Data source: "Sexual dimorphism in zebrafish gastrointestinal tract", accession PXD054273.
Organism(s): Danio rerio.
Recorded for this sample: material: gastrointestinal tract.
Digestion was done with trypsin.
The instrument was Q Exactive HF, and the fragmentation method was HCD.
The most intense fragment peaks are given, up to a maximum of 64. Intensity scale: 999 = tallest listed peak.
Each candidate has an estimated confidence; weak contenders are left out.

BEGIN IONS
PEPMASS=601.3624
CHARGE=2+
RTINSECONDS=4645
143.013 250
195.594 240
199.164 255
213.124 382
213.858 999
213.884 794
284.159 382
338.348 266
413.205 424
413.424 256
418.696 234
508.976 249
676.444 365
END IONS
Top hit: (fo)-ALAELFGLLVK
Confidence: 40%
Measured neutral mass: 1200.710 Da
Explained peaks: b(4) at 413.205 | b(2) at 213.124 | b(3) at 284.159 | y(6) at 676.444